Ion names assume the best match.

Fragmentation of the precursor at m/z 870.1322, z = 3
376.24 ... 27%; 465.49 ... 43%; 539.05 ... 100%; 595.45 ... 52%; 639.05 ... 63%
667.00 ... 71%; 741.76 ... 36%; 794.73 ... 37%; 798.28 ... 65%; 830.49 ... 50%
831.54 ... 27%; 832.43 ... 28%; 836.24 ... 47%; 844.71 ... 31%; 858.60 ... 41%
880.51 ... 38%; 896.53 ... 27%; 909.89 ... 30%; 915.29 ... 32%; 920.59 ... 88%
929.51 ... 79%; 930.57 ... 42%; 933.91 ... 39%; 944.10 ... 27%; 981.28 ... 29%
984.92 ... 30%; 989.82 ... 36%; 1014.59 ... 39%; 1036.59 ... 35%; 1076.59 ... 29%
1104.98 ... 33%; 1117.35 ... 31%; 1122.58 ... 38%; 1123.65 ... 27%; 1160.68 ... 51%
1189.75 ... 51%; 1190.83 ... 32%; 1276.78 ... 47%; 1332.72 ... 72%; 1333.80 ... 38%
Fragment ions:
920.59,y7
1122.58,y9 +TT
1332.72,y11 +PL
667.00,y11++
830.49,b6
929.51,b7 +V
1076.59,b8 +F
1189.75,b9 +L
1276.78,b10 +S
639.05,b10++
794.73,b13++ +PLT
1160.68,b19++
836.24,b14-H2O++
831.54,b6 iso1
930.57,b7 iso1
1123.65,y9 iso1
1190.83,b9 iso1
1333.80,y11 iso1
First choice: [TMT6plex]-SDADLVVFLSPLTTFQDQLNR, probable, 90%
Elemental formula: C114[13C]4H187N28[15N]O37
Mass error: +0.0 ppm
Matched intensity: 51%
Bond coverage: 9 of 20
Organism: Homo sapiens
Order taken from the database: S1-V6, P11-L12, F15-L19, N20-R21

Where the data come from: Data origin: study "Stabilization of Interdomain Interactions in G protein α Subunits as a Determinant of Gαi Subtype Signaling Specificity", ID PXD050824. The sample material stems from Homo sapiens. Proteolytic enzyme: trypsin. Spectra were acquired by CID fragmentation; the instrument was Orbitrap Fusion. Fragment masses are of low resolution, good to about 0.5 m/z.